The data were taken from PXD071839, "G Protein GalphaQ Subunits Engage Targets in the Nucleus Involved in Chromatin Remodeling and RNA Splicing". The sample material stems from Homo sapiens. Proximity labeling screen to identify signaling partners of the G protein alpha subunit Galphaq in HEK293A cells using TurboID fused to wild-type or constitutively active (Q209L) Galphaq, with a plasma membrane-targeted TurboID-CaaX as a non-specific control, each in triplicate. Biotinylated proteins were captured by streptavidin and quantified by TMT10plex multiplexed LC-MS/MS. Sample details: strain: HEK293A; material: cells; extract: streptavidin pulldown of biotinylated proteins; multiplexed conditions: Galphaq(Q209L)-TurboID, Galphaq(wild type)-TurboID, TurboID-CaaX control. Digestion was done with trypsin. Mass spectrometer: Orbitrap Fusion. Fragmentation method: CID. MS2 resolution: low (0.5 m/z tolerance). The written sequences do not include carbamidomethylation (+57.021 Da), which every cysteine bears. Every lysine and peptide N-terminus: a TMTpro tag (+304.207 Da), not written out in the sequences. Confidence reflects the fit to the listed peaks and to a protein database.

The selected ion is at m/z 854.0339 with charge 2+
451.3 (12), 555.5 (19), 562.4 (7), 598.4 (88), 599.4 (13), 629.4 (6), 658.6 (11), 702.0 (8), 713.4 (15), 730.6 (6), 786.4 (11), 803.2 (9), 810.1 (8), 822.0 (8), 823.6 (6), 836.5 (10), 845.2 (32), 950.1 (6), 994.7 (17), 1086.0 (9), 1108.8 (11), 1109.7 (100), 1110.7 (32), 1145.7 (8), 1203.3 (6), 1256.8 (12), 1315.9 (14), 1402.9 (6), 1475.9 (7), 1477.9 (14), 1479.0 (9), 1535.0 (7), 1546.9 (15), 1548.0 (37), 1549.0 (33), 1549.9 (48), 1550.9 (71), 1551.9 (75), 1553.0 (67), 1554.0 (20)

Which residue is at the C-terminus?
K, that is, lysine.

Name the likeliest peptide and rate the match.
SGLKDFK
ID confidence: 0.99

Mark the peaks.
451.3 y1 | 555.5 b5^2+ | 562.4 b3 | 598.4 y2 | 599.4 y2 iso1 | 658.6 y6^2+ | 713.4 y3 | 845.2 prec-H2O^2+ | 994.7 b4 | 1109.7 b5 | 1110.7 b5 iso1 | 1145.7 y4 | 1256.8 b6 | 1315.9 y6

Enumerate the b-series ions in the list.
b3, b4, b5 and b6.